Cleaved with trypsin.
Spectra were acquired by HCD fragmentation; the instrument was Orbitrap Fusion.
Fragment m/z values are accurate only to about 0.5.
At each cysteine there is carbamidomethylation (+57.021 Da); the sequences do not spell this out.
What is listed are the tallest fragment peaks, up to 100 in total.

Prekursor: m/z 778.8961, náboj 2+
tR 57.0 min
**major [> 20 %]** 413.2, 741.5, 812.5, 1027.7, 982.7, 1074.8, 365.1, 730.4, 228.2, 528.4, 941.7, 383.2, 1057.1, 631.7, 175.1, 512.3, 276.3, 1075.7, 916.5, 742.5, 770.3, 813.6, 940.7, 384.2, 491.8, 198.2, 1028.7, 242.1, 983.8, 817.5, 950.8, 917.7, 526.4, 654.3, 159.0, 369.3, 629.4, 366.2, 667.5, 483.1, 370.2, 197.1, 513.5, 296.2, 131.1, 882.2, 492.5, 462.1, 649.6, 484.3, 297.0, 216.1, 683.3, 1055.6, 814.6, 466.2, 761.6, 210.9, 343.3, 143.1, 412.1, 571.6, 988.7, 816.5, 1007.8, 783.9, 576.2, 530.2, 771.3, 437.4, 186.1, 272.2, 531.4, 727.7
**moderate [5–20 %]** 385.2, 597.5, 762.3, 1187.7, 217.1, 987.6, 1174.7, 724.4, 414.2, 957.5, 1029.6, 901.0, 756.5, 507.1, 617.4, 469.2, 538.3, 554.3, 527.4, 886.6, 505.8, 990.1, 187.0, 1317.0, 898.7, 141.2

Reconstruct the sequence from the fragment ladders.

The precursor at m/z 778.8961 with charge 2+ has a neutral mass of 1555.778 Da.

Starting from water plus a proton (19.018), the y series reads from the C-terminus:
y1 175.1: +156.1 = R
y2 276.3: +101.2 = T
y3 413.2: +136.9 = H
y4 526.4: +113.2 = L/I
y5 654.3: +127.9 = K/Q
y6 741.5: +87.2 = S
y7 812.5: +71.0 = A
y8 940.7: +128.2 = K/Q
y9 1027.7: +87.0 = S
y10 1174.7: +147.0 = F
Subtracting the last y ion from MH+: 382.1 = a gap that this step does not resolve

Here is the b series, read from the N-terminus and starting from a proton (1.007):
b ion 296.2: +295.2 = a gap that this step does not resolve
b ion 383.2: +87.0 = S
b ion 530.2: +147.0 = F
b ion 617.4: +87.2 = S
b ion 816.5: +199.1 = a gap that could be A + K/Q

Together the steps give <gap 295.2>SFS(K/Q)AS(K/Q)LHTR, with each open stretch written as its mass. Each L may be isoleucine.

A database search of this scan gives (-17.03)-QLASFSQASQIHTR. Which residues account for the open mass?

- (-17.03)-QLA: calculated 295.153, observed 295.2
Peptide mass: 1555.774 Da (calculated).

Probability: 0.99
Identified fragments:
175.1  y1+
276.3  y2+
413.2  y3+
526.4  y4+
654.3  y5+
741.5  y6+
812.5  y7+
940.7  y8+
1027.7  y9+
1174.7  y10+
631.7  y11++
296.2  b3+
383.2  b4+
530.2  b5+
617.4  b6+
816.5  b8+
724.4  y6-NH3+
512.3  b5-H2O+
197.1  a2+
770.3  precursor-H2O++
414.2  y3+ iso1
742.5  y6+ iso1
813.6  y7+ iso1
1028.7  y9+ iso1